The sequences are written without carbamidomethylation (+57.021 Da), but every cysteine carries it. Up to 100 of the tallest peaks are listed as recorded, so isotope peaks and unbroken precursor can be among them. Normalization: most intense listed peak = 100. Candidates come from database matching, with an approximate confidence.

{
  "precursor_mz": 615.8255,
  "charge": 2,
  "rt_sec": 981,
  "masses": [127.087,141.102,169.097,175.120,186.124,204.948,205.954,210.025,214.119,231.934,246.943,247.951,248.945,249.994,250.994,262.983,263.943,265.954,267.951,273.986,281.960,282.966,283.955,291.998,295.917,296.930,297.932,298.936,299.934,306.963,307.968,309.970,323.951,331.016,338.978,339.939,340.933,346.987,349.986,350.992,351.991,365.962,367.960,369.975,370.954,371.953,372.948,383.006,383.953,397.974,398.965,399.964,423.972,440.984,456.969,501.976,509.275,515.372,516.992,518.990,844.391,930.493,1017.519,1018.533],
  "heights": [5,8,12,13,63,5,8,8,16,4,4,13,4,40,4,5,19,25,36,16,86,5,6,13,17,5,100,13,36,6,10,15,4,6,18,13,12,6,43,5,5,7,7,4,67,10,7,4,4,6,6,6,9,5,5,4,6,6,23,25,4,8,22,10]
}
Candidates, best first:
* NVSGNEDLVKR (90%)
Mods: none; Chemical formula: C50H87N17O19; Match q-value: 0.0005; Stretches of unproven order: N1-V2, G4-D7, L8-K10
Ions assigned: 186.124 = a2, 1017.519 = y9, 214.119 = b2, 175.120 = y1, 930.493 = y8, 509.275 = y9^2+, 515.372 = y4

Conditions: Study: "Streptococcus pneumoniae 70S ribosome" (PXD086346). The sample material stems from Streptococcus pneumoniae TIGR4. The sample: strain: TIGR4; material: purified 70S ribosome; genotype: wild type; extract: in-gel trypsin digest, three gel slices. Cleaved with trypsin. The instrument in this experiment was Q Exactive HF.